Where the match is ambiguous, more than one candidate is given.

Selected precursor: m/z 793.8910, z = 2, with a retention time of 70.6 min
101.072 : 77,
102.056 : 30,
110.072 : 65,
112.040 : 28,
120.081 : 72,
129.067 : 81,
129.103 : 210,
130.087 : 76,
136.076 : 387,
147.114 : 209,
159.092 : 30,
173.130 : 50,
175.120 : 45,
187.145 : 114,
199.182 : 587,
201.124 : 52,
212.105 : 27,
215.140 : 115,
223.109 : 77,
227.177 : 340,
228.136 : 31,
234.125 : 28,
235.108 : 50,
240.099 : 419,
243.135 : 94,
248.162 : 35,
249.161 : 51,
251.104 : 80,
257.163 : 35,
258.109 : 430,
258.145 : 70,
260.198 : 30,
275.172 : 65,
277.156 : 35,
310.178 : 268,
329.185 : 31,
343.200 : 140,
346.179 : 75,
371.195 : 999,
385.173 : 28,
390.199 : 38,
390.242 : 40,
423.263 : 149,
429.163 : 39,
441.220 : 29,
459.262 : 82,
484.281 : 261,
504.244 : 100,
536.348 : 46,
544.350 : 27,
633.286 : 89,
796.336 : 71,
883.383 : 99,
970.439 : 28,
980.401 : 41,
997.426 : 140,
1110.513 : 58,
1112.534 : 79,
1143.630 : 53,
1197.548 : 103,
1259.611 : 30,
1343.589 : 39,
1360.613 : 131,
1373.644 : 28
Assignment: IIYSLNSYENDQK (99%)
Elemental formula: C70H107N17O25
Theoretical neutral mass: 1585.7624 Da
Explained intensity: 41%
Protein match: Pex11p (PEX11, A0A1D8PQD7)
Observed mass: 1585.767 Da
Order not fixed by the main ion series: S7-Y8
Fragment ions: Q immonium = 101.072 | E immonium = 102.056 | y1-H2O = 129.103 | y1-NH3 = 130.087 | Y immonium = 136.076 | y1 = 147.114 | a2 = 199.182 | b2 = 227.177 | y2-H2O = 257.163 | y2-NH3 = 258.145 | y2 = 275.172 | y3 = 390.199 | b3 = 390.242 | b4-H2O = 459.262 | y4 = 504.244 | y5 = 633.286 | y7 = 883.383 | y8-NH3 = 980.401 | y8 = 997.426 | y9 = 1110.513 | y10 = 1197.548 | y11-NH3 = 1343.589 | y11 = 1360.613
Further peaks fit a co-eluting peptide: TINFGGTEEVVHER, charge 2, m/z 794.40; its peaks: y1 = 175.120 | b2 = 215.140 | b3 = 329.185 | y3 = 441.220 | y10 = 1112.534 | y11 = 1259.611 | y12 = 1373.644

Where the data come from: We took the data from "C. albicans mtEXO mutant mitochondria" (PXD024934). The material is from Candida albicans. Recorded for this sample: material: isolated mitochondria; extract: FASP trypsin digest. Protease for the digest: trypsin. Fragment spectra were generated by HCD and measured on LTQ Orbitrap Elite.